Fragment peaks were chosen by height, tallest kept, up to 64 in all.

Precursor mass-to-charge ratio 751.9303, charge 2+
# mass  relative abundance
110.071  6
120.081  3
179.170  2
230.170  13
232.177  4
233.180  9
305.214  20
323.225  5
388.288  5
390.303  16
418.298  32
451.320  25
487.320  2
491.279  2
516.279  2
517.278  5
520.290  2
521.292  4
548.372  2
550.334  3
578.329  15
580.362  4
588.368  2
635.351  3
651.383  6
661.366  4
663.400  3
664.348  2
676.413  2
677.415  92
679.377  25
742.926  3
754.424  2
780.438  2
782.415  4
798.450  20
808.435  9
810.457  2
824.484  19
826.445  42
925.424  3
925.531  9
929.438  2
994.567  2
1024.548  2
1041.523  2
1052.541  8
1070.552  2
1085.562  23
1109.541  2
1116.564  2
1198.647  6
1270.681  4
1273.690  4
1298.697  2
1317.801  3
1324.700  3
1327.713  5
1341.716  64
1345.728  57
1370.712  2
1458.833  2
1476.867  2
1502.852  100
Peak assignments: 451.32 = y1, 580.36 = y2, 677.42 = y3, 824.48 = y4, 925.53 = y5, 1085.56 = y6, 418.30 = b1, 578.33 = b2, 679.38 = b3, 826.45 = b4, 1052.54 = b6, 661.37 = b3-H2O, 808.44 = b4-H2O, 390.30 = a1, 550.33 = a2, 651.38 = a3, 798.45 = a4, 1024.55 = a6, 742.93 = precursor-H2O^2+, 1502.85 = precursor, 120.08 = F immonium, 305.21 = tag ion
Peptide: [TMTpro]-IC[Carbamidomethyl]TFPEK[TMTpro], probability 99%
Precursor error: +0.0 ppm
Share of listed intensity explained: 65%
Bond coverage: 6 of 6
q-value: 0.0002
From protein: Fam91a1 protein (Fam91a1, B2RYP3)
Residues: 184-190
Organism: Rattus norvegicus
Order taken from the database: none

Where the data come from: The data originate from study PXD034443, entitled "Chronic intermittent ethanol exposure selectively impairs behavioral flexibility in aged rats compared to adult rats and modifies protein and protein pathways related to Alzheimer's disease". The sample derives from Rattus norvegicus. Conditions of this sample: material: hippocampus; time: aged (70 weeks old at start); tmt mix: ethanol gavage and water gavage rats; fraction: 9. The proteins underwent trypsin digestion. The mass spectrometer used for acquisition was Q Exactive HF.